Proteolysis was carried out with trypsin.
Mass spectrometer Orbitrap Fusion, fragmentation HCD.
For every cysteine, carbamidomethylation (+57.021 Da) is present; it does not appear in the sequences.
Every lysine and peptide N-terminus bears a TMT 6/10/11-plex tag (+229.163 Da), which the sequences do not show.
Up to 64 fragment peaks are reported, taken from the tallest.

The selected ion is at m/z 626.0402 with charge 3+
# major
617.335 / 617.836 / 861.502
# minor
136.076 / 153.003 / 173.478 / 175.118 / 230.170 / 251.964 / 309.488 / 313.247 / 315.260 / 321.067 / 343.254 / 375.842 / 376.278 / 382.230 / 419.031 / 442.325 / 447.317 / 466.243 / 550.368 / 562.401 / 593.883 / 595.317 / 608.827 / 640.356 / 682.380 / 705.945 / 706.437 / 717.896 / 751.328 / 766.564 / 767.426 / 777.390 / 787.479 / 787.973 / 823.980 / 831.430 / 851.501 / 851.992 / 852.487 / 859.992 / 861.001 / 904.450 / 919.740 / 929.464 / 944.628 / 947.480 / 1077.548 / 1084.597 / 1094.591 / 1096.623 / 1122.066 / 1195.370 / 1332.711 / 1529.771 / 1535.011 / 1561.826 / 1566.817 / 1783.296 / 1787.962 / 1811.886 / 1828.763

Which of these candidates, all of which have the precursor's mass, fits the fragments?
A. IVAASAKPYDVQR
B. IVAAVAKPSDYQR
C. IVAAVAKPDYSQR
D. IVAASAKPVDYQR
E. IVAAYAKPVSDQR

The answer is IVAASAKPVDYQR, option D. Matched fragment ions of the b and y series: 10 for A, 10 for B, 8 for C, 12 for D and 8 for E.

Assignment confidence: 99%
Fragment assignments: 136.076 immonium Y; 175.118 y1; 230.170 whole tag; 315.260 a1; 343.254 b1; 442.325 b2; 466.243 y3; 550.368 b7^2; 682.380 y10^2; 705.945 b10^2; 717.896 y11^2; 767.426 y12^2; 777.390 y6; 787.479 b11^2; 851.501 b12^2